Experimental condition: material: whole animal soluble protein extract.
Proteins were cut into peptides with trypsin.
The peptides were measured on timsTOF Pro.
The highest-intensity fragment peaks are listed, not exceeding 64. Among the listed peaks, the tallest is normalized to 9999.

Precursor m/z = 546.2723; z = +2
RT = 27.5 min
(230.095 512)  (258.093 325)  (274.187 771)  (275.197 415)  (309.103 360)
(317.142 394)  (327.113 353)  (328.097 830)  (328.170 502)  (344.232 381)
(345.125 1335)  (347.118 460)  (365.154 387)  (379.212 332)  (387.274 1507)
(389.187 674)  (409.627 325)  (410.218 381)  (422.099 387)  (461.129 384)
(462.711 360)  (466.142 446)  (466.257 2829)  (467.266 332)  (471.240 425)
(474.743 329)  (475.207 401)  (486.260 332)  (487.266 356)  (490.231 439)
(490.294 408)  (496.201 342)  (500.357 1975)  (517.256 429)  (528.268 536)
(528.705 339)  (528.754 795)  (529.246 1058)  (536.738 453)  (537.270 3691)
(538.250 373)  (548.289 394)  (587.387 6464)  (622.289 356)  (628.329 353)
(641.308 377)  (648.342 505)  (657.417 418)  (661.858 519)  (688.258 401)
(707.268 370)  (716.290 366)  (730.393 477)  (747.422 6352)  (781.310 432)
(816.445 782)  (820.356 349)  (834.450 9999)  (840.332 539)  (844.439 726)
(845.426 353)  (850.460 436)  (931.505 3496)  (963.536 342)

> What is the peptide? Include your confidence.
C(cam)PSC(cam)SLIVR [99%]

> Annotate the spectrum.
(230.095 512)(a2)  (258.093 325)(b2)  (274.187 771)(y2)  (275.197 415)(?)  (309.103 360)(?)
(317.142 394)(?)  (327.113 353)(b3-H2O)  (328.097 830)(?)  (328.170 502)(?)  (344.232 381)(?)
(345.125 1335)(b3)  (347.118 460)(?)  (365.154 387)(?)  (379.212 332)(?)  (387.274 1507)(y3)
(389.187 674)(?)  (409.627 325)(?)  (410.218 381)(?)  (422.099 387)(?)  (461.129 384)(?)
(462.711 360)(?)  (466.142 446)(?)  (466.257 2829)(y8++)  (467.266 332)(?)  (471.240 425)(?)
(474.743 329)(?)  (475.207 401)(?)  (486.260 332)(?)  (487.266 356)(?)  (490.231 439)(?)
(490.294 408)(?)  (496.201 342)(?)  (500.357 1975)(y4)  (517.256 429)(?)  (528.268 536)(?)
(528.705 339)(?)  (528.754 795)(?)  (529.246 1058)(?)  (536.738 453)(?)  (537.270 3691)(prec-H2O++)
(538.250 373)(?)  (548.289 394)(?)  (587.387 6464)(y5)  (622.289 356)(?)  (628.329 353)(?)
(641.308 377)(?)  (648.342 505)(?)  (657.417 418)(?)  (661.858 519)(?)  (688.258 401)(?)
(707.268 370)(?)  (716.290 366)(?)  (730.393 477)(y6-NH3)  (747.422 6352)(y6)  (781.310 432)(?)
(816.445 782)(y7-H2O)  (820.356 349)(?)  (834.450 9999)(y7)  (840.332 539)(?)  (844.439 726)(?)
(845.426 353)(?)  (850.460 436)(?)  (931.505 3496)(y8)  (963.536 342)(?)

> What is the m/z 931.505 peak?
m/z 931.505, ion y8, the last 8 residues (PSCSLIVR), charge 1+.

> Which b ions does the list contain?
b2 and b3.

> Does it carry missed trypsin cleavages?
No missed sites.

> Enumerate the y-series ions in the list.
y2, y3, y4, y5, y6, y7 and y8.